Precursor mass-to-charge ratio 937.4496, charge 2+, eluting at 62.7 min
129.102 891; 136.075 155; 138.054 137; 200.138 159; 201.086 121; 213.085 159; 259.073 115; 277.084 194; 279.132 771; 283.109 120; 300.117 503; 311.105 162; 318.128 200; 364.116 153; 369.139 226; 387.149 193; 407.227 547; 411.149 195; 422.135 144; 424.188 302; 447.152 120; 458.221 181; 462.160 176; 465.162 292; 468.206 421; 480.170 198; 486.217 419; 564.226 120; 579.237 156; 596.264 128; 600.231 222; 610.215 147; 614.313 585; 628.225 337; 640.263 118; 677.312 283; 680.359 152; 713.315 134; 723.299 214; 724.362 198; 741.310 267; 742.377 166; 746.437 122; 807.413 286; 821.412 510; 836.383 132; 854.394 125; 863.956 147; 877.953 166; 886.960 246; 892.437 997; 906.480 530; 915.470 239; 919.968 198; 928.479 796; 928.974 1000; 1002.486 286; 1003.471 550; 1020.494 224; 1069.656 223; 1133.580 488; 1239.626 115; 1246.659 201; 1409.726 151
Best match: TSEM(ox)YLIQPDSSVKPY
Conf.: very high, 99%
PTMs: oxidation on M4
Theoretical neutral mass: 1872.8815 Da
Share of listed intensity explained: 51%
Taxon: Homo sapiens
Residues the ladder does not order: T1-E3, P9-D10, S11-V13, P15-Y16
Matched peaks: 136.075 [imm(Y)], 279.132 [y2], 300.117 [b3-18], 318.128 [b3], 364.116 [SEM(ox) internal], 387.149 [PDSS internal], 407.227 [y3], 424.188 [M(ox)YL internal], 447.152 [b4-18], 465.162 [b4], 486.217 [PDSSV internal], 564.226 [b5-64], 600.231 [a5], 610.215 [b5-18], 614.313 [PDSSVK internal], 628.225 [b5], 677.312 [b6-64], 680.359 [y6], 713.315 [a6], 723.299 [b6-18], 741.310 [b6], 836.383 [b7-18], 854.394 [b7], 892.437 [y8], 1002.486 [y9-18], 1003.471 [y9-17], 1020.494 [y9], 1133.580 [y10], 1246.659 [y11], 1409.726 [y12]

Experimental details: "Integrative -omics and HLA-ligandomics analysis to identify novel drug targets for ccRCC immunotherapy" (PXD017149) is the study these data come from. In terms of species, the sample is from Homo sapiens. Recorded for this sample: material: tumor tissue; clinical group: clear cell renal cell carcinoma; extract: HLA class II peptides (Tü39 and L243 immunoprecipitation). Enzyme: none (no digestion step). MS instrument: LTQ Orbitrap | fragmentation: HCD.